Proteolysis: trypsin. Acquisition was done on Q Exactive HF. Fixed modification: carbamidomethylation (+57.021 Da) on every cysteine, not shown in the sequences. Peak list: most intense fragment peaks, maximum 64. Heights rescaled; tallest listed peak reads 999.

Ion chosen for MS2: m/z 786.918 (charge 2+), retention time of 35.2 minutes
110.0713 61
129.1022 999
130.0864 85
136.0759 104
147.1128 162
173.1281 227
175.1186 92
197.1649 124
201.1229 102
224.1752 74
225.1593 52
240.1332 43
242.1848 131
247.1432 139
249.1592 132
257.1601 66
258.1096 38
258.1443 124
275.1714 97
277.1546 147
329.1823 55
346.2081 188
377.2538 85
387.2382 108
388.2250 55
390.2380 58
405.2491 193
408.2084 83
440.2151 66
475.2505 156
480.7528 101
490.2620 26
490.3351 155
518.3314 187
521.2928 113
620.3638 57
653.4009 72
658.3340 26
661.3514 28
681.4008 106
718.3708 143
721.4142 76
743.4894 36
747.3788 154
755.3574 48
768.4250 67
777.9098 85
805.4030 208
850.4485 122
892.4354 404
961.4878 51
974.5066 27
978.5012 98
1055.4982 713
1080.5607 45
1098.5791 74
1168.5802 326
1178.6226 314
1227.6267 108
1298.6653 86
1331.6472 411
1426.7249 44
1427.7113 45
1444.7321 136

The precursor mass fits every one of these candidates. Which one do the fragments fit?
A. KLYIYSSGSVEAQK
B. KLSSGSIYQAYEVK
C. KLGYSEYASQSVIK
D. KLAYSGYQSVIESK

(A)

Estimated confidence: almost certain
Peak annotations: 129.1022 = y1-H2O, 130.0864 = y1-NH3, 136.0759 = immonium Y, 147.1128 = y1, 224.1752 = b2-H2O, 225.1593 = b2-NH3, 242.1848 = b2, 249.1592 = int. LY-CO, 257.1601 = y2-H2O, 258.1443 = y2-NH3, 275.1714 = y2, 277.1546 = int. LY, 329.1823 = y3-NH3, 346.2081 = y3, 377.2538 = a3, 387.2382 = b3-H2O, 388.2250 = b3-NH3, 390.2380 = int. LYI, 405.2491 = b3, 440.2151 = int. YIY, 475.2505 = y4, 490.3351 = a4, 518.3314 = b4, 653.4009 = a5, 661.3514 = y6, 681.4008 = b5, 718.3708 = y7, 768.4250 = b6, 777.9098 = precursor-H2O++, 805.4030 = y8, 892.4354 = y9, 1055.4982 = y10, 1098.5791 = b10, 1168.5802 = y11, 1227.6267 = b11, 1298.6653 = b12, 1331.6472 = y12, 1426.7249 = b13, 1427.7113 = y13-NH3, 1444.7321 = y13